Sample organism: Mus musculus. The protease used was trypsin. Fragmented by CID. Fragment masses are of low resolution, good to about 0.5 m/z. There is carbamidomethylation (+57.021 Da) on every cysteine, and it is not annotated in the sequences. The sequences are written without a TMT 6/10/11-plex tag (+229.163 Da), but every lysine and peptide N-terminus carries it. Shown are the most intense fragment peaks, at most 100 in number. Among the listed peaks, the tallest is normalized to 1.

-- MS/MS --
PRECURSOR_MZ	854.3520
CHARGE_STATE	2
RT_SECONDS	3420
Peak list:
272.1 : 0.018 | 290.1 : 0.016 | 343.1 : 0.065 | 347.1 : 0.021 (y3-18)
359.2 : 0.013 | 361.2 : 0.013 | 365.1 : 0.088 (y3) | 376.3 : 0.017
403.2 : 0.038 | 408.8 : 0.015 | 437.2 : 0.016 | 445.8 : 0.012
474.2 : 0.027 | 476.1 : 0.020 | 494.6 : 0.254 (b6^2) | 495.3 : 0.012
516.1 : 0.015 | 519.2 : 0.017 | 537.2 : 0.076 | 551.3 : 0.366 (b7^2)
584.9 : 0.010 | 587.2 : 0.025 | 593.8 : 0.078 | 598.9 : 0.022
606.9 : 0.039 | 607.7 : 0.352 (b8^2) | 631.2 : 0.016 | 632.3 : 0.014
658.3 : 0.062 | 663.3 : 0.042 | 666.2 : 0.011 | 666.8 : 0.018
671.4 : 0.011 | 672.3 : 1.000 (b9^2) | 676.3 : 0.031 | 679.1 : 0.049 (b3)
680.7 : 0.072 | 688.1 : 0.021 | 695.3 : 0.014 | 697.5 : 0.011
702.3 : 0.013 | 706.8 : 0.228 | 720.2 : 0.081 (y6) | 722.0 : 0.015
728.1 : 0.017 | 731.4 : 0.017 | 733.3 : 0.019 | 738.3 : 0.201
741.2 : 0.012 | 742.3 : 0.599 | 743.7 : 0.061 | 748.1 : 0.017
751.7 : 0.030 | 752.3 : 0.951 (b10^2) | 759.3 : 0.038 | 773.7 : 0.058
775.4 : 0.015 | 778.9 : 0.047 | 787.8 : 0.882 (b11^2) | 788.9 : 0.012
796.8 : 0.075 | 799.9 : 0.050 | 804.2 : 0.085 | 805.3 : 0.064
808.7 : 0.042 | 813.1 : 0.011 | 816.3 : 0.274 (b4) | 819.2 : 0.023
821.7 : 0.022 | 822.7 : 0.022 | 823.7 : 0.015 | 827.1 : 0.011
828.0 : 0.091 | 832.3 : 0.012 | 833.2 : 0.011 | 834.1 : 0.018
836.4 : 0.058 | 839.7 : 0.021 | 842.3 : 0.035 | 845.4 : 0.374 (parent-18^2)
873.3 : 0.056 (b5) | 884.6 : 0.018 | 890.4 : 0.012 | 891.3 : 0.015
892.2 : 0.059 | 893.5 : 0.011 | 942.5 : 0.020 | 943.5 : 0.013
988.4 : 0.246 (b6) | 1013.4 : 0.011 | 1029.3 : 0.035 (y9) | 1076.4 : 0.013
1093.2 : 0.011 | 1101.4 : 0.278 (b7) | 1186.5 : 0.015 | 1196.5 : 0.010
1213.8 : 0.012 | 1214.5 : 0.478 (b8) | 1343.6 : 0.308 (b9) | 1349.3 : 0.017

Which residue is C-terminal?
Residue: aspartate (D).

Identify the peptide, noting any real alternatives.
#1 ECCHGDLLECAD 99%

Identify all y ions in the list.
y3, y6 and y9.

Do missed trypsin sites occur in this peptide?
Zero.

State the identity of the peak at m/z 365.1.
The peak at m/z 365.1 comes from y3, that is, the last 3 residues (CAD), charge 1+.